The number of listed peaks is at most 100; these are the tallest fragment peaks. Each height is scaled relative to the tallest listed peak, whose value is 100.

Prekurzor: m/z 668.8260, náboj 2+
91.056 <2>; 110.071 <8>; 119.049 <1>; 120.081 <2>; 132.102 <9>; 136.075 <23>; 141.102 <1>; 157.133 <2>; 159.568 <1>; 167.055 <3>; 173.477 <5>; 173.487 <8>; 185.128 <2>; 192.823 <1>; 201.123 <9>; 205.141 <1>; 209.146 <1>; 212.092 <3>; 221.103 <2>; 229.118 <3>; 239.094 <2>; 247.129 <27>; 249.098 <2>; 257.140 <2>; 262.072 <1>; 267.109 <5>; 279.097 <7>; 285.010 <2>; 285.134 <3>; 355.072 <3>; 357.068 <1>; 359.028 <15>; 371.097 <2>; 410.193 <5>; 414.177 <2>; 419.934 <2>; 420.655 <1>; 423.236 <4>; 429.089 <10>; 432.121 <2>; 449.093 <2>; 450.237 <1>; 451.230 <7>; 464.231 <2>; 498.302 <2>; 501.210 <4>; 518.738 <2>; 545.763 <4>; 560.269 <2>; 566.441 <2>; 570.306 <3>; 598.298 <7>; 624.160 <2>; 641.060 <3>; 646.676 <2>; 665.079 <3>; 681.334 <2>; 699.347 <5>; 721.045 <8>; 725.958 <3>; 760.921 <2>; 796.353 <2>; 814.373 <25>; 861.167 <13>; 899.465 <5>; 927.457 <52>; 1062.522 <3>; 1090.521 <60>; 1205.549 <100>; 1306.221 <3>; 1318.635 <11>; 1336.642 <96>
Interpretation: ALEHFTDLYDI (0.99)
Modified residues: none
Precursor error: +2.1 ppm
Explained intensity: 77%
Bonds covered: 8 of 10
Protein match: Clathrin heavy chain 1 (CLTC, Q00610)
Residues: 626-636
Species: Homo sapiens
Order not shown by the fragments: A1-L2, E3-H4
Peaks accounted for:
mz,ion
110.071,imm. H
120.081,imm. F
132.102,y1
136.075,imm. Y
157.133,a2
185.128,b2
229.118,y2-H2O
247.129,y2
249.098,internal-EH-H2O
257.140,internal-HF-CO
267.109,internal-EH
279.097,internal-YD
285.134,internal-HF
410.193,y3
414.177,internal-EHF
423.236,a4
451.230,b4
464.231,b8++
501.210,internal-HFTD
545.763,b9++
570.306,a5
598.298,b5
681.334,b6-H2O
699.347,b6
814.373,b7
899.465,a8
927.457,b8
1062.522,a9
1090.521,b9
1205.549,b10
1336.642,precursor

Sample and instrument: This one is from Homo sapiens. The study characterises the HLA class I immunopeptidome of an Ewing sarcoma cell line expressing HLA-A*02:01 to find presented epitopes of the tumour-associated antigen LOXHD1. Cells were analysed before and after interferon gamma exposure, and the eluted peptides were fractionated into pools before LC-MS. Sample conditions: run type: fraction series; strain: SK-N-MC expressing HLA-A*02:01; material: cells; health: Ewing sarcoma; treatment: untreated; extract: HLA class I peptides (bb7.2 immunoprecipitation); fraction: 10. These are peptides measured without any protease digest. Measurements were performed with Orbitrap Fusion as the instrument.